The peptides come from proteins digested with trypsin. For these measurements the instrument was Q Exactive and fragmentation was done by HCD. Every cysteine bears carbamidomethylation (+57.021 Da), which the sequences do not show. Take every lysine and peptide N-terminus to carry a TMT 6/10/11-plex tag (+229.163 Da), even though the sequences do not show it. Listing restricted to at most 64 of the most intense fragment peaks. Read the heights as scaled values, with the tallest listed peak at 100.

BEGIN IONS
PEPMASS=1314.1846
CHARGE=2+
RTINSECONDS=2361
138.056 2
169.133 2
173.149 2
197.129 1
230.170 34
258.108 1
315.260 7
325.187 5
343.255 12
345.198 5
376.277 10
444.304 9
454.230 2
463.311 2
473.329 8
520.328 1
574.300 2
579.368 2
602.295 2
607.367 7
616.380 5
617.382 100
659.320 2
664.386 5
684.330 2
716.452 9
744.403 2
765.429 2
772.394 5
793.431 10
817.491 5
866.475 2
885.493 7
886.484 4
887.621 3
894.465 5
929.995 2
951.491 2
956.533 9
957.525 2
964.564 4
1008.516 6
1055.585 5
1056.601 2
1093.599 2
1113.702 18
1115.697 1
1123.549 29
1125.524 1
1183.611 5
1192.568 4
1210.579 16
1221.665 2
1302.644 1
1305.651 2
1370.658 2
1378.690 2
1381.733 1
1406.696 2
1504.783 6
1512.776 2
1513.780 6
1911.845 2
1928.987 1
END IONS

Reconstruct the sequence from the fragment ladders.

With m/z 1314.1846 and charge 2+, the precursor has a neutral mass of 2626.355 Da.

From the C-terminus, the y series, with water plus one proton (19.018) as its origin:
y1 376.277: +357.259 = K(+229.16)
y2 463.311: +87.034 = S
y3 520.328: +57.017 = G
y4 617.382: +97.054 = P
y5 716.452: +99.070 = V
y6 817.491: +101.039 = T
y7 964.564: +147.073 = F
y8 1093.599: +129.035 = E
y9 1221.665: +128.066 = Q
Step from the last y ion to MH+: 1405.70 = an open gap

From the N-terminus, the b series, with one proton (1.007) as its origin:
b1 343.255: +342.248 = L/I with the terminal +229.16
b2 444.304: +101.049 = T
b3 607.367: +163.063 = Y
b4 664.386: +57.019 = G
b5 793.431: +129.045 = E
b6 894.465: +101.034 = T
b7 951.491: +57.026 = G
b8 1008.516: +57.025 = G
b9 1123.549: +115.033 = tentatively D
b10 1210.579: +87.030 = S
b12 1406.696: +196.117 = tentatively P + V, order unknown

Combined: LTYGETGG<gap 115.033>S<gap 196.117>QEFTVPGSK. These steps give only the mass of each gap. Mass does not tell L from I, so L stands for either.

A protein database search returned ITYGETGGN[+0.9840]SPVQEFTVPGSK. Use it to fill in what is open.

N[+0.9840] accounts for the 115.033 gap (calc. 115.027).
PV accounts for the 196.117 gap (calc. 196.121).
Total: 2626.353 Da calculated, 2626.355 Da from the precursor.

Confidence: very high, 99%
Marked peaks:
617.382 → y4
230.170 → intact tag
1123.549 → b9
1210.579 → b10
343.255 → b1
793.431 → b5
376.277 → y1
444.304 → b2
716.452 → y5
315.260 → a1
607.367 → b3
1008.516 → b8
325.187 → internal PVQ
894.465 → b6
664.386 → b4
817.491 → y6
1192.568 → b10-H2O
964.564 → y7
169.133 → internal PV-CO
951.491 → b7
463.311 → y2
1093.599 → y8
579.368 → a3
454.230 → internal PVQE
765.429 → a5
1406.696 → b12
1305.651 → precursor-NH3(2+)
1221.665 → y9
744.403 → y12-NH3(2+)
520.328 → y3
197.129 → internal PV
258.108 → internal QE